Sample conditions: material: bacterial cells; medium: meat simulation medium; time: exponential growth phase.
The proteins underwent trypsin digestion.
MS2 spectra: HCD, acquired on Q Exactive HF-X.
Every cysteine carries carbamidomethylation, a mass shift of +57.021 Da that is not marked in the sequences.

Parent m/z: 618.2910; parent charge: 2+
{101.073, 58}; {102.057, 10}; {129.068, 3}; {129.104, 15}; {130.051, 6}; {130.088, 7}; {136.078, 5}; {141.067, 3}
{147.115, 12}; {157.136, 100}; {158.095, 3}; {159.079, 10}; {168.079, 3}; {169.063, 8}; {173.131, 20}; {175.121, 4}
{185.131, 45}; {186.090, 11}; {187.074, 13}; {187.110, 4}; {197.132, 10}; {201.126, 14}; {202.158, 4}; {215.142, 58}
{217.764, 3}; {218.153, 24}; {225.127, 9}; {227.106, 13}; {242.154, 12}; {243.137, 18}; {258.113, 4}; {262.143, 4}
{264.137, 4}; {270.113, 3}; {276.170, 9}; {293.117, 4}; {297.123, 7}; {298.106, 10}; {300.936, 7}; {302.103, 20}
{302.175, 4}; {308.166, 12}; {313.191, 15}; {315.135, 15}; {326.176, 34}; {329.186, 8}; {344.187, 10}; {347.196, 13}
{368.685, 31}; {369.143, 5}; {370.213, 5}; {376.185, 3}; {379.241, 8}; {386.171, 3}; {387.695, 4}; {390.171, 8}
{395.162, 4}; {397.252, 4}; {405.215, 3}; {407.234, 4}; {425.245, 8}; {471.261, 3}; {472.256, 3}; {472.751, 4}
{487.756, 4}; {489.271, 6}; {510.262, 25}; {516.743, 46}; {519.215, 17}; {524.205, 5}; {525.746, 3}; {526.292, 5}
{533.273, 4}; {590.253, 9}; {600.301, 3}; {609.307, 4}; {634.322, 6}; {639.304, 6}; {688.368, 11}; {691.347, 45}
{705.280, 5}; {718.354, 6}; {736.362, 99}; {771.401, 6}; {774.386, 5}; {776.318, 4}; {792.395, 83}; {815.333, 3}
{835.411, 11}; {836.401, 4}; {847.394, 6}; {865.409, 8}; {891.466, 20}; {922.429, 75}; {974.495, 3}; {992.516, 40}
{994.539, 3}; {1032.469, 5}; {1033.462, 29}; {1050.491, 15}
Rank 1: DADVM(ox)AQLNDK (fairly high, 90%)
Modifications: oxidation on M5
Theoretical neutral mass: 1234.5500 Da
Precursor mass error: +14.1 ppm
Explained intensity: 17%
Cleavages seen: 8 of 10
Neutral mass: 1234.567 Da
Identified fragments:
147.115	y1
262.143	y2
376.185	y3
489.271	y4
688.368	y6
835.411	y7
187.074	b2
302.103	b3
129.104	y1-H2O
130.088	y1-NH3
471.261	y4-H2O
600.301	y5-NH3
1032.469	y9-NH3
516.743	y9-NH3 2+
169.063	b2-H2O
159.079	a2
101.073	Q immonium
Further peaks fit a co-eluting peptide: ALQGEPEYEAK, 2+, precursor 617.81. Ions: b2 185.131, y2 218.153, b3 313.191, y3 347.196, b4 370.213, y4 510.262, y5 639.304, y6 736.362, y7 865.409, y8 922.429, y9 1050.491